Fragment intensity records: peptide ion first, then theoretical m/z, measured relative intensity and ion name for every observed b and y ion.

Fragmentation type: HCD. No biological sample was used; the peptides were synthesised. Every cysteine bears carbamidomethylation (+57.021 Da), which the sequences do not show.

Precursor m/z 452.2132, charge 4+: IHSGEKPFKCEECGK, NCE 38
147.113/37.5% <y1>
204.134/40.6% <y2>
251.150/100.0% <b2>
338.182/10.8% <b3>
364.165/65.8% <y3>
385.504/14.9% <y9^3>
395.204/5.4% <b4>
428.202/7.1% <y10^3>
455.691/26.3% <y7^2>
493.208/22.8% <y4>
529.226/26.7% <y8^2>
577.752/32.0% <y9^2>
622.250/24.0% <y5>
641.800/8.4% <y10^2>
778.348/6.6% <y13^2>
782.281/73.5% <y6>
910.376/35.7% <y7>
1057.444/15.7% <y8>
1154.497/23.3% <y9>

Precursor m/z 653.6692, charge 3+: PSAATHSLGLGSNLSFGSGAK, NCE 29
147.113/6.0% <y1>
185.092/11.3% <b2>
218.150/2.0% <y2>
256.129/2.6% <b3>
275.171/3.4% <y3>
283.140/7.7% <b6^2>
326.656/16.4% <b7^2>
327.166/6.3% <b4>
362.203/2.7% <y4>
383.198/6.1% <b8^2>
383.708/2.7% <y8^2>
411.709/24.6% <b9^2>
419.225/11.8% <y5>
428.214/2.0% <b5>
440.730/1.0% <y9^2>
468.251/6.6% <b10^2>
484.246/1.4% <y10^2>
496.762/6.9% <b11^2>
512.757/1.7% <y11^2>
540.278/5.9% <b12^2>
565.273/3.4% <b6>
566.293/18.9% <y6>
569.299/1.3% <y12^2>
597.299/18.1% <b13^2>
597.809/9.9% <y13^2>
652.305/4.6% <b7>
653.325/100.0% <y7>
653.841/30.8% <b14^2>
697.357/2.7% <b15^2>
697.867/2.1% <y15^2>
765.389/3.8% <b8>
766.397/16.4% <y16^2>
766.409/16.4% <y8>
816.921/1.4% <y17^2>
822.410/10.1% <b9>
852.439/4.1% <y18^2>
880.452/9.7% <y9>
887.958/7.2% <y19^2>
931.474/13.8% <y20^2>
935.495/5.2% <b10>
967.484/7.4% <y10>
992.516/2.6% <b11>
1024.506/17.5% <y11>
1079.548/2.8% <b12>
1137.590/2.2% <y12>
1193.591/3.2% <b13>
1194.611/11.1% <y13>
1307.695/2.9% <y14>
1394.727/2.0% <y15>

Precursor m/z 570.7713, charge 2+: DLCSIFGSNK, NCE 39
147.113/100.0% <y1>
229.118/49.2% <b2>
261.156/38.5% <y2>
348.188/27.5% <y3>
389.149/14.8% <b3>
405.209/57.8% <y4>
552.278/78.3% <y5>
665.362/21.1% <y6>
752.394/32.3% <y7>
912.424/21.7% <y8>

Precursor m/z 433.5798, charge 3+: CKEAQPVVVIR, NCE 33
175.119/28.2% <y1>
243.674/0.7% <y4^2>
245.110/1.5% <b4^2>
288.203/13.0% <y2>
289.133/7.9% <b2>
309.139/5.7% <b5^2>
341.734/11.2% <y6^2>
357.666/7.7% <b6^2>
387.271/28.9% <y3>
407.200/0.8% <b7^2>
418.175/9.7% <b3>
486.340/100.0% <y4>
489.213/9.2% <b4>
585.408/19.8% <y5>
617.271/21.0% <b5>
682.461/37.5% <y6>
813.392/1.4% <b7>

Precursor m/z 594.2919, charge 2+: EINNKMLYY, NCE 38
182.081/100.0% <y1>
243.134/29.3% <b2>
300.161/4.3% <b5^2>
345.145/33.8% <y2>
422.223/3.5% <b7^2>
599.315/7.6% <b5>
717.364/8.4% <y5>
730.355/28.5% <b6>
831.407/3.6% <y6>
843.439/11.6% <b7>